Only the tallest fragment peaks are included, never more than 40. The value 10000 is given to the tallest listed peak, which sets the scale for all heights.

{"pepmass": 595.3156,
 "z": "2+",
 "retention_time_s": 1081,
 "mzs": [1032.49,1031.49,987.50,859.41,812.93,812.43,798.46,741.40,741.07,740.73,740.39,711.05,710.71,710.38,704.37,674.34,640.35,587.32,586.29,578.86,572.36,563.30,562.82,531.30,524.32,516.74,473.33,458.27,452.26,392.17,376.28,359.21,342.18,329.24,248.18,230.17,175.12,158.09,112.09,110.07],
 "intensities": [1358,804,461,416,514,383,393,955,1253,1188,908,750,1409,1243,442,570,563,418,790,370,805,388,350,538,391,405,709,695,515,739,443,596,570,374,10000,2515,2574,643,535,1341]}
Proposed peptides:
  [TMT6plex]-TAGLPEGC[Carbamidomethyl]R (0.90)
Modified residues: a TMT 6/10/11-plex tag on the N-terminus and carbamidomethylation on C8; Error: +3.6 ppm; Protein's organism: Rattus norvegicus; Precursor neutral mass: 1188.617 Da
Interpreted peaks:
y1 175.12
whole tag 230.17
b4 572.36
y3 392.17
y1-NH3 158.09
imm R-NH3 112.09
y8 859.41
b6 798.46

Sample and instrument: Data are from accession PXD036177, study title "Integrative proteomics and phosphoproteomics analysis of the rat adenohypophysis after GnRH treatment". The sample analysed here came from Rattus norvegicus. Conditions of this sample: material: adenohypophysis; multiplexed conditions: negative control and GnRH (gonadorelin) treated. Digestion protease: trypsin. Fragmentation by HCD; spectra measured on Q Exactive HF.